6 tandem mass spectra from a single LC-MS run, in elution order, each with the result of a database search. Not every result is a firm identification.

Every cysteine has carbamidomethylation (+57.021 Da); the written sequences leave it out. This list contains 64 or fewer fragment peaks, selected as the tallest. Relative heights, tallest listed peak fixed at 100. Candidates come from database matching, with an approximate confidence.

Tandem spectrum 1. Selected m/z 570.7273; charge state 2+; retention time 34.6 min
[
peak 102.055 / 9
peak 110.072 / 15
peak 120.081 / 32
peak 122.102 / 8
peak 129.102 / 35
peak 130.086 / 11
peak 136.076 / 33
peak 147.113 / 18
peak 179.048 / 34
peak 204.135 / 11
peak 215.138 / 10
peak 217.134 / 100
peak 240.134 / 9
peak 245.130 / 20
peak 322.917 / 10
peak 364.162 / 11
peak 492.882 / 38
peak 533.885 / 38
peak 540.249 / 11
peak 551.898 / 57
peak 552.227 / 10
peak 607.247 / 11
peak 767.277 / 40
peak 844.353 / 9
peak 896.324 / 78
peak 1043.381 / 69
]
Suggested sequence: PFECNECGK (60%); else PFECDQCGK (10%); else PFECQDCGK (5%); else PFECN[+0.9840]QCGK (5%)
Observed mass: 1139.440 Da
Ions assigned (first sequence): y1 147.113 | y2 204.135 | y3 364.162 | y5 607.247 | y6 767.277 | y7 896.324 | y8 1043.381 | b2 245.130 | y1-H2O 129.102 | y1-NH3 130.086 | a2 217.134 | E immonium 102.055 | F immonium 120.081

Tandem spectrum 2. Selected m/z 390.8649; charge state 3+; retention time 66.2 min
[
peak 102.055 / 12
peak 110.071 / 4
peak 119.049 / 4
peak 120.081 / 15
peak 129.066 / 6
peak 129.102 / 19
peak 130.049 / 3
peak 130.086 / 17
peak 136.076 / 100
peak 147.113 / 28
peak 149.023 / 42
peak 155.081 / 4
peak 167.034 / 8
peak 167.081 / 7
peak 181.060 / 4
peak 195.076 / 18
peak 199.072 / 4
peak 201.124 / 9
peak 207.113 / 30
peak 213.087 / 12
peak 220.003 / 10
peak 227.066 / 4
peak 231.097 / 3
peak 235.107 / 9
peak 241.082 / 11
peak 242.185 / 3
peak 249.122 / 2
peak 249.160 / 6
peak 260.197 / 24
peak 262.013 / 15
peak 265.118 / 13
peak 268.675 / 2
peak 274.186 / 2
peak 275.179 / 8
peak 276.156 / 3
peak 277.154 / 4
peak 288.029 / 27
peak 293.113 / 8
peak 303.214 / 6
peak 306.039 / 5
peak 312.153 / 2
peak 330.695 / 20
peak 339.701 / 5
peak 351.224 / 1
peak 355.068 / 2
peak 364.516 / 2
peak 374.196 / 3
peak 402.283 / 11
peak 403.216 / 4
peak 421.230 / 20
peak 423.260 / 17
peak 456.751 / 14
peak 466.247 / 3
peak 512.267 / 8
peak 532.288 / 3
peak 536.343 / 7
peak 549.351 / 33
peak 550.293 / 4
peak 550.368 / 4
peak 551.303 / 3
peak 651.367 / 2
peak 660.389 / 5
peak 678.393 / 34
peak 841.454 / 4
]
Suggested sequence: EEAYEFVRK (99%)
Mods: none; Theoretical neutral mass: 1169.5717 Da; Mass error: +1.0 ppm; Source protein: N-alpha-acetyltransferase 16, NatA auxiliary subunit (NAA16, Q6N069); Observed mass: 1169.573 Da
Ions assigned: y1 147.113 | y2 303.214 | y3 402.283 | y4 549.351 | y4++ 275.179 | y5 678.393 | y5++ 339.701 | y6 841.454 | y6++ 421.230 | y7++ 456.751 | y1-H2O 129.102 | y1-NH3 130.086 | y5-H2O 660.389 | y5-H2O++ 330.695 | y8-H2O++ 512.267 | b2-H2O 241.082 | a1 102.055 | a2 231.097 | int. AY-CO 207.113 | int. AY 235.107 | int. YE-CO 265.118 | int. YE 293.113 | int. EFVR 532.288 | F immonium 120.081 | Y immonium 136.076

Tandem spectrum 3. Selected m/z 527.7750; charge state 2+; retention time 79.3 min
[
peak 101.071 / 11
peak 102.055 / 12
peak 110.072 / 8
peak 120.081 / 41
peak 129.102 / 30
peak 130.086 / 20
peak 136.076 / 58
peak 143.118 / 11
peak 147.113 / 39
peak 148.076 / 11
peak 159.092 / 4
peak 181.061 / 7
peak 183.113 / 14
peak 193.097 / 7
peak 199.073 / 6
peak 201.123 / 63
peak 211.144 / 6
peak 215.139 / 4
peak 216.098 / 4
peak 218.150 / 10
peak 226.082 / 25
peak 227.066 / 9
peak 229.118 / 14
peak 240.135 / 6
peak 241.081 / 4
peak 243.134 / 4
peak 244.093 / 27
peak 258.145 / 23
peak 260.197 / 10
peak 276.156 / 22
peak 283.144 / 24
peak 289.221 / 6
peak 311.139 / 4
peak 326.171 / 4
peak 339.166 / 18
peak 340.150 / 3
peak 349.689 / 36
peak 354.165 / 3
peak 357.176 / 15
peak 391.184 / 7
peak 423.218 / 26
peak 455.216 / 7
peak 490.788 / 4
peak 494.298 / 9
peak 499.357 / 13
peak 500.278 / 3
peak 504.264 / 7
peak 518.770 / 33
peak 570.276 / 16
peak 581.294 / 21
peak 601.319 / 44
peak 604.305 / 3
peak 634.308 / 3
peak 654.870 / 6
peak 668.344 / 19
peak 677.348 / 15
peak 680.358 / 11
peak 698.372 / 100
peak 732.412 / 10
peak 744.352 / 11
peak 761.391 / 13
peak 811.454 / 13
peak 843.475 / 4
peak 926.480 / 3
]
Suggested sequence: QDLPPLDEK (99%)
Mods: none; Theoretical neutral mass: 1053.5342 Da; Mass error: +1.1 ppm; Source protein: Heat shock 70 kDa protein 4L (HSPA4L, O95757); Observed mass: 1053.535 Da
Ions assigned: y1 147.113 | y2 276.156 | y3 391.184 | y4 504.264 | y5 601.319 | y6 698.372 | y6++ 349.689 | y7 811.454 | y8 926.480 | b2 244.093 | b3 357.176 | y1-H2O 129.102 | y1-NH3 130.086 | y2-H2O 258.145 | y6-H2O 680.358 | b2-H2O 226.082 | b2-NH3 227.066 | b3-H2O 339.166 | b3-NH3 340.150 | b7-H2O 761.391 | a1 101.071 | a2 216.098 | precursor-H2O++ 518.770 | int. DL-CO 201.123 | int. LP 211.144 | int. DL 229.118 | int. DLP 326.171 | int. PLDE 455.216 | E immonium 102.055

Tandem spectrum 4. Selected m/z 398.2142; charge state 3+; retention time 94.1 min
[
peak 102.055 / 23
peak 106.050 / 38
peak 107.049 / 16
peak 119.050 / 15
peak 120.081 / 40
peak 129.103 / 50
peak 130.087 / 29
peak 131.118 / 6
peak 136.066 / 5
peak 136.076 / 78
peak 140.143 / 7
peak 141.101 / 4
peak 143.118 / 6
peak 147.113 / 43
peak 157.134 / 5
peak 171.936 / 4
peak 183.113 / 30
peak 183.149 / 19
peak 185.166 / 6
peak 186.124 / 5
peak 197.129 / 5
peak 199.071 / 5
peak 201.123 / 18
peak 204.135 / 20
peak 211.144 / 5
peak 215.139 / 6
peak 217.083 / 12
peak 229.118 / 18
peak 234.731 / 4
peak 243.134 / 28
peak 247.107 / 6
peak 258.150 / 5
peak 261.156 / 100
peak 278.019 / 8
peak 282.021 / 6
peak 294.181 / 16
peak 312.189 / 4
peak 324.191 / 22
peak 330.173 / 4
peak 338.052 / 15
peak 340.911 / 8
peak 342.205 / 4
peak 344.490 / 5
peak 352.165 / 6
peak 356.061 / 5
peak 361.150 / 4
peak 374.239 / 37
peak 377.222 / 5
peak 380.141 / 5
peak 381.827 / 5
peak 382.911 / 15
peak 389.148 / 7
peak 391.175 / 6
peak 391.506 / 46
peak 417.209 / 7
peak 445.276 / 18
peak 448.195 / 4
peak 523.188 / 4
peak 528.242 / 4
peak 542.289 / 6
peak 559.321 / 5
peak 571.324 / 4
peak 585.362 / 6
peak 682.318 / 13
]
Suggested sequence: EVLEYNAIGGK (99%)
Mods: none; Theoretical neutral mass: 1191.6136 Da; Mass error: +6.0 ppm; Source protein: Farnesyl pyrophosphate synthase (FDPS, P14324); Observed mass: 1191.621 Da
Ions assigned: y1 147.113 | y2 204.135 | y3 261.156 | y4 374.239 | y5 445.276 | y6 559.321 | b2 229.118 | b3 342.205 | y1-H2O 129.103 | y1-NH3 130.087 | y2-H2O 186.124 | y6-NH3 542.289 | y8-H2O++ 417.209 | b3-H2O 324.191 | a1 102.055 | a2 201.123 | int. LE-CO 215.139 | int. LE 243.134 | Y immonium 136.076

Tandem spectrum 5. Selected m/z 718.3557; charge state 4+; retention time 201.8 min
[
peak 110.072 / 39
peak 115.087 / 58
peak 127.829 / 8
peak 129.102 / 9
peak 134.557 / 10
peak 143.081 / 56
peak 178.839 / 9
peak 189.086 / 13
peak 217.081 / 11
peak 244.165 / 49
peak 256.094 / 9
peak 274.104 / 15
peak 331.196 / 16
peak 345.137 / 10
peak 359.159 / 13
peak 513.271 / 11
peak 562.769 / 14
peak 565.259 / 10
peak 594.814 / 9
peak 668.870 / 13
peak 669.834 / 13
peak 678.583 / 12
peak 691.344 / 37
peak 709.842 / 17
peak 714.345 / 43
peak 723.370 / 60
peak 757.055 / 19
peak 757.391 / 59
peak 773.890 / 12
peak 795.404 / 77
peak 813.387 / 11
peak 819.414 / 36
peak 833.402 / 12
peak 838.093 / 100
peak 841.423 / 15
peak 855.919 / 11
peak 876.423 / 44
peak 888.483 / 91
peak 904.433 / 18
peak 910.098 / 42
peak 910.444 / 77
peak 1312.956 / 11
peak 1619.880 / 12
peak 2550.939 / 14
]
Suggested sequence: AATDGADTPFGRSESAPTLHPYSPLSPK (90%)
Mods: none; Theoretical neutral mass: 2869.3883 Da; Mass error: +1.9 ppm; Source protein: RelA-associated inhibitor (PPP1R13L, Q8WUF5); Observed mass: 2869.394 Da
Ions assigned: y2 244.165 | y3 331.196 | y8 888.483 | y9++ 513.271 | y12++ 668.870 | y20+++ 723.370 | y21+++ 757.055 | y22+++ 795.404 | y24+++ 838.093 | y26+++ 910.098 | b2 143.081 | b4 359.159 | b26+++ 876.423 | y1-H2O 129.102 | a2 115.087 | int. TD-CO 189.086 | int. TD 217.081 | int. TDG-H2O 256.094 | int. TDG 274.104 | int. ATDG 345.137 | H immonium 110.072

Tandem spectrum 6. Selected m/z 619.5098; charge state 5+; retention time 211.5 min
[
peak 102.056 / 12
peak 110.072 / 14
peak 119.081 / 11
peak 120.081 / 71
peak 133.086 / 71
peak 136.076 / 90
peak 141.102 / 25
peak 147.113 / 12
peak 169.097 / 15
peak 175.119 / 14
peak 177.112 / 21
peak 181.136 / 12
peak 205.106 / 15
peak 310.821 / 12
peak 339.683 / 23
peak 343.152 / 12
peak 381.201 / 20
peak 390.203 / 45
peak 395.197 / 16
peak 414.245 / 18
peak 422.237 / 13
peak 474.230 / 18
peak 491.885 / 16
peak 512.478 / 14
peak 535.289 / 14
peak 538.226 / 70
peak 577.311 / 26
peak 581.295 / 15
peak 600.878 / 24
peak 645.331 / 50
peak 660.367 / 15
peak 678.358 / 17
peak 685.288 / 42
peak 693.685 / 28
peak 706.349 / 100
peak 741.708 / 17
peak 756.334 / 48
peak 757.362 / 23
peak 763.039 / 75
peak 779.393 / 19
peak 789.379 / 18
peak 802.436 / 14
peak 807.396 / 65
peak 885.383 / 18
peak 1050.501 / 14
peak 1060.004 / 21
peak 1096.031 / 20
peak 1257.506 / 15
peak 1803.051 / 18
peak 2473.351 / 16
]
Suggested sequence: SRGIYETPAGTILYHAHLDIEAFTM[+15.9949]DR (90%)
Mods: oxidation on M25; Theoretical neutral mass: 3092.5026 Da; Mass error: +3.2 ppm; Source protein: Argininosuccinate synthase (ASS1, P00966); Observed mass: 3092.513 Da
Ions assigned: y1 175.119 | y4 538.226 | y5 685.288 | y5++ 343.152 | y6 756.334 | y7 885.383 | y18++ 1060.004 | y20+++ 763.039 | b4 414.245 | b5 577.311 | b6 706.349 | b7 807.396 | y4-CH4SO 474.230 | b7-H2O 789.379 | b7-H2O++ 395.197 | a6 678.358 | int. PA-CO 141.102 | int. PA 169.097 | E immonium 102.056 | H immonium 110.072 | F immonium 120.081 | Y immonium 136.076

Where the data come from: Sample: Homo sapiens. Experimental condition: material: colorectal tissue, microdissected cells (FFPE); clinical group: cancer. Enzymatic digestion was performed using trypsin. Tandem mass spectra were obtained by HCD.